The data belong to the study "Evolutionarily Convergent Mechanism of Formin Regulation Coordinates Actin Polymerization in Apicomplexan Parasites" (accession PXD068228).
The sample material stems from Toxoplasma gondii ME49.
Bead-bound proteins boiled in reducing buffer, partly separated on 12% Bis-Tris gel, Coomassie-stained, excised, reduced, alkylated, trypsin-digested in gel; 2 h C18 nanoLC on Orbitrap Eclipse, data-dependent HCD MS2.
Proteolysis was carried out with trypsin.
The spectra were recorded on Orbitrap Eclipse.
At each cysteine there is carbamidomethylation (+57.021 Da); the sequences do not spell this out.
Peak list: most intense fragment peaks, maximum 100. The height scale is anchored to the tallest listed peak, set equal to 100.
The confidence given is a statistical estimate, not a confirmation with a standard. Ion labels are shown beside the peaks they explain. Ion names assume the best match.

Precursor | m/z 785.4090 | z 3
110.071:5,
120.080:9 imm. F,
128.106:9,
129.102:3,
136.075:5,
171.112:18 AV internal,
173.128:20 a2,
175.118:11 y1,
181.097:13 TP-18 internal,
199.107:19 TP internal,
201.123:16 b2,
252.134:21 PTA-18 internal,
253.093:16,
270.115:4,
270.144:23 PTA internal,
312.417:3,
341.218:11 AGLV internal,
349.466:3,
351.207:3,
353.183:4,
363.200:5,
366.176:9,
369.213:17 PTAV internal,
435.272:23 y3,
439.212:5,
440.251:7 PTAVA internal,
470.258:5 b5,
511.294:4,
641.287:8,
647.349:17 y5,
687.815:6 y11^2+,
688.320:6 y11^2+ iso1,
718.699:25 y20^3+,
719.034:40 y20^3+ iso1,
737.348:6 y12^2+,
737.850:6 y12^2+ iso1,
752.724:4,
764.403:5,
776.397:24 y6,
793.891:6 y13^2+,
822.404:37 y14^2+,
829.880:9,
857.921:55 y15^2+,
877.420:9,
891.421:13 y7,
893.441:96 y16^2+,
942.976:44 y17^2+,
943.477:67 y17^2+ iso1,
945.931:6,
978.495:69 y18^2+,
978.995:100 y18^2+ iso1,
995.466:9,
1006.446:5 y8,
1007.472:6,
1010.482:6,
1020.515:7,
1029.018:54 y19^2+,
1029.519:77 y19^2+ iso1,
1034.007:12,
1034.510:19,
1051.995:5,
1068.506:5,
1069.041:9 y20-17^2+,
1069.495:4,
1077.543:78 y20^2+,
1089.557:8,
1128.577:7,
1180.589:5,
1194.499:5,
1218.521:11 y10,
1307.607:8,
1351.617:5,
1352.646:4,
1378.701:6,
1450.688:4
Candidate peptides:
1. VTPTAVAAGLVRPDDDEPDLFR (0.99)
Precursor error: +5.8 ppm
Backbone bonds with an ion: 17 of 21
Protein: protein-tyrosine-phosphatase (TGME49_268770, S8EXR4)
Protein positions: 307-328
Taxon: Toxoplasma gondii